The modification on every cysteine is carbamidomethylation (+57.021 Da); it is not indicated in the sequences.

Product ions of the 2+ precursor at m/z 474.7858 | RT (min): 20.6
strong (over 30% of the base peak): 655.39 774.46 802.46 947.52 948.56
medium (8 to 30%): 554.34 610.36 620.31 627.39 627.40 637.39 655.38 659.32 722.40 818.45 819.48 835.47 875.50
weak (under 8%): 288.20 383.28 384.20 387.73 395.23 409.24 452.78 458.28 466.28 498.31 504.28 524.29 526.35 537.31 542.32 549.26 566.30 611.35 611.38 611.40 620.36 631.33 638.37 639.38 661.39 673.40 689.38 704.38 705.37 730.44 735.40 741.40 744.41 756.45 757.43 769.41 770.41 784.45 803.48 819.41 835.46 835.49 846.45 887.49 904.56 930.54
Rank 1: LLRNGTFK (0.99)
Modifications: none; Chemical formula: C43H73N13O11; Calculated mass: 947.5553 Da; Mass error: +1.9 ppm; Share of listed intensity explained: 56%; Cleavages seen: 6 of 7; Observed mass: 947.557 Da
Explained peaks: b3 383.28 | y3 395.23 | y7-H2O(2+) 409.24 | a5 526.35 | b5-NH3 537.31 | y5-NH3 549.26 | b5 554.34 | y5 566.30 | a6 627.39 | b6-H2O 637.39 | b6-NH3 638.37 | b6 655.39 | y6-H2O 704.38 | y6-NH3 705.37 | y6 722.40 | a7 774.46 | b7-H2O 784.45 | b7 802.46 | y7-NH3 818.45 | y7 835.47 | parent 948.56

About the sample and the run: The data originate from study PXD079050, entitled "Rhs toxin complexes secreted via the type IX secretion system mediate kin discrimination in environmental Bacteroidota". The specimen is from Chryseobacterium nematophagum. Conditions of this sample: material: culture supernatant (secreted proteins); genotype: wild type; time: overnight culture; extract: TCA precipitation. The peptides result from digestion with trypsin. The mass spectrometer was timsTOF HT.